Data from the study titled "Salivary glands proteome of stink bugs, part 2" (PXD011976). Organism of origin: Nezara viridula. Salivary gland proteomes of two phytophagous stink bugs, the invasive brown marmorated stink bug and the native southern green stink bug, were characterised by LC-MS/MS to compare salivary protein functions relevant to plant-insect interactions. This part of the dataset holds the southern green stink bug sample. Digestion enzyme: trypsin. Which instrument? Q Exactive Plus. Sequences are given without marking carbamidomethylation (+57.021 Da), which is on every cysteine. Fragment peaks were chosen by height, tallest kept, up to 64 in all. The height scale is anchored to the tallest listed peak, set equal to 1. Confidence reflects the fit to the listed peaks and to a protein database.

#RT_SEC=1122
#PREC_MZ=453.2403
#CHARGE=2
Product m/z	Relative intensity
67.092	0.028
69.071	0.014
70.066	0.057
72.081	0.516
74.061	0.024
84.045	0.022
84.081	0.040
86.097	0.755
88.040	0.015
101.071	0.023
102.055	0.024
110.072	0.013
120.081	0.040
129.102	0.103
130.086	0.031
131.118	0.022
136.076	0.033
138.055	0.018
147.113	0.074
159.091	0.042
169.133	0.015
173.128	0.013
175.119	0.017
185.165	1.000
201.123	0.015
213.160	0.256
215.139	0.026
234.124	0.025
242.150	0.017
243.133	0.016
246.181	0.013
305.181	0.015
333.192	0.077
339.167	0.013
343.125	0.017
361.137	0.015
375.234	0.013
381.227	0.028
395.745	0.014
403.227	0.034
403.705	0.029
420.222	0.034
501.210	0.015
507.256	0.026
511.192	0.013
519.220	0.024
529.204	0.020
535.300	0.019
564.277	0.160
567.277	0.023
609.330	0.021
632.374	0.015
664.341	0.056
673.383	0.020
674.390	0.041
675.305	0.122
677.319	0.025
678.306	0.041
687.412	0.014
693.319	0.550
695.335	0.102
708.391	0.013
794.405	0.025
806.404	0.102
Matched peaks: imm(V) (72.08), imm(E-H2O) (84.05), imm(K-NH3) (84.08), imm(L/I) (86.10), imm(E) (102.06), y1-H2O (129.10), y1-NH3 (130.09), y1 (147.11), imm(W) (159.09), a2 (185.17), b2 (213.16), int IE-CO (215.14), int IE (243.13), y2 (333.19), int EGSS (361.14), y7++ (403.71), y3 (420.22), y4 (507.26), y5 (564.28), y6-H2O (675.31), y6 (693.32), y7 (806.40)
Best match: VIEGSSWK (almost certain)
Mods: none; Calculated monoisotopic mass: 904.4654 Da; Precursor mass error: +0.7 ppm; Bond coverage: 7 of 7; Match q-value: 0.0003; Measured neutral mass: 904.466 Da; Order not shown by the fragments: none